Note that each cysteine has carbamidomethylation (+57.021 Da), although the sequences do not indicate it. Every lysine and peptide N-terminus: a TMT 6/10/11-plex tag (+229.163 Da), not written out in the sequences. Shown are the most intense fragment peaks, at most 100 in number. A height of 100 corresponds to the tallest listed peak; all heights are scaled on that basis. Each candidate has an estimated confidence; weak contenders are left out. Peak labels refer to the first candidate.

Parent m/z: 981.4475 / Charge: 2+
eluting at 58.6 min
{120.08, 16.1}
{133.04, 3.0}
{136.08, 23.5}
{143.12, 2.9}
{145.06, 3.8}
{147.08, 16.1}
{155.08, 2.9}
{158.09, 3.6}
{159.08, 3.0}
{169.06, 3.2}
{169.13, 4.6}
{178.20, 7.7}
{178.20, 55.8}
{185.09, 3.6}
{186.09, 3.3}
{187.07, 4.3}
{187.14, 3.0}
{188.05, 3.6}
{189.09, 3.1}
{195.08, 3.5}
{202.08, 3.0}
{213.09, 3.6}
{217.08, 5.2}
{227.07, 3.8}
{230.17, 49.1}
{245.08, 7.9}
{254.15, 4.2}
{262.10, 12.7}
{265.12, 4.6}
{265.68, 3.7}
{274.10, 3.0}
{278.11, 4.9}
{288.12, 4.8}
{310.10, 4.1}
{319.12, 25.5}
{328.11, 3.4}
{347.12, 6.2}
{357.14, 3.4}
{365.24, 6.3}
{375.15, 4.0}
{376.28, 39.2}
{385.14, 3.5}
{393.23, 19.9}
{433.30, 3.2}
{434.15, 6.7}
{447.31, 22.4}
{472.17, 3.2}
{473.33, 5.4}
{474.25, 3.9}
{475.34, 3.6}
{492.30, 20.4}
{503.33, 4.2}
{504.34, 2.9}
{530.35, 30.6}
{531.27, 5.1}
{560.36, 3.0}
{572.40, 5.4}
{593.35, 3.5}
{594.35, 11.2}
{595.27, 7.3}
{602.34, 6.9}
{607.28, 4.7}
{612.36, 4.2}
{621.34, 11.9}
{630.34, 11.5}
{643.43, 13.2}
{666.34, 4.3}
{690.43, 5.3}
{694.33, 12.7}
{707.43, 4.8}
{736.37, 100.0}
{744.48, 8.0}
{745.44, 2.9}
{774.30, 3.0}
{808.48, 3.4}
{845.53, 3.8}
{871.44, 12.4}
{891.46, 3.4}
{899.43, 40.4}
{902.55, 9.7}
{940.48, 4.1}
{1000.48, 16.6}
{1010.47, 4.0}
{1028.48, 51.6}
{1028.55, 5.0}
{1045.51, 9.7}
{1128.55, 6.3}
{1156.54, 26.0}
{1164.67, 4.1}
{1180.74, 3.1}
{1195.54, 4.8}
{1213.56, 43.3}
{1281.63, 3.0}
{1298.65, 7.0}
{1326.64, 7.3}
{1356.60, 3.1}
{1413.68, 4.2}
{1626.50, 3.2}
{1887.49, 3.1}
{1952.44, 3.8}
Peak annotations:
736.37 b4
1028.48 b6
230.17 intact tag
1213.56 b8
899.43 b5
1156.54 b7
136.08 imm. Y
492.30 b2
393.23 b1
1000.48 a6
147.08 y1
262.10 y2
871.44 a5
621.34 b3
245.08 y2-NH3
1326.64 b9
1298.65 a9
1128.55 a7
365.24 a1
1195.54 b8-H2O
288.12 internal-GET
1413.68 b10
375.15 internal-SGET
1010.47 b6-H2O
593.35 a3
274.10 internal-SGE
Sequence: YVEDYEQGLSGETDQ, 99%
Mods: only the fixed ones; Molecular formula: C81[13C]4H125N18[15N]O34; Calculated monoisotopic mass: 1960.8741 Da; Share of listed intensity explained: 50%; Backbone bonds with an ion: 12 of 14; Protein match: P2X purinoceptor (P2rx4, Q9Z257); Taxon: Mus musculus; Measured neutral mass: 1960.880 Da; Residues whose order the peaks leave open: G11-T13

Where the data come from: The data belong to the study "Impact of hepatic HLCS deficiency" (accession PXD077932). The specimen is from Mus musculus. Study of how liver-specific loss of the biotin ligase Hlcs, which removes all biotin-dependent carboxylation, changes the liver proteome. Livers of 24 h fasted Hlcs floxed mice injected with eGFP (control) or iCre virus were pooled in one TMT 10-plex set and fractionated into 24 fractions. Conditions of this sample: run type: fraction series; material: liver; genotype: Hlcs floxed; time: 24 h fasted; tmt mix: eGFP-injected control and iCre-injected Hlcs liver knockout; fraction: 3. enzyme=trypsin. Precursors were fragmented using HCD; instrument: Orbitrap Fusion Lumos.